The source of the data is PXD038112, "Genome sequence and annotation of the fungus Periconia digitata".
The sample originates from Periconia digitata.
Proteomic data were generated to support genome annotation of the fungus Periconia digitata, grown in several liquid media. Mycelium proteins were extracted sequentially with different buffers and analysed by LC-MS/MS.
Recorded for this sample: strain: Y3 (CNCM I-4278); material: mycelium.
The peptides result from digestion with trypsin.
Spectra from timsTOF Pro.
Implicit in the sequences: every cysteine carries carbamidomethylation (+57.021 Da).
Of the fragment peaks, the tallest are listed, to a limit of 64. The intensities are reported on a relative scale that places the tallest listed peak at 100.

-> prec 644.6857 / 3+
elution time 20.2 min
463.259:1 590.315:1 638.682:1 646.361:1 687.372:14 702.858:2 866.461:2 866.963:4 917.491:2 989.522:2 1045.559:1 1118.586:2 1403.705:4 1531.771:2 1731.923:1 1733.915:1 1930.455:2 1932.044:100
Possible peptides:
1) TVSLKPFTDQKPGTSGLR, 90%
Mods: none; Cleavages seen: 5 of 17; Order not shown by the fragments: T1-V2, S3-K5, P6-D9, Q10-K11, G13-R18
Peak identities: 1932.044 = precursor, 687.372 = y7, 1403.705 = y13, 866.461 = y16^2, 989.522 = b9, 1731.923 = y16, 590.315 = y6, 463.259 = y9-H2O^2, 638.682 = precursor-H2O^3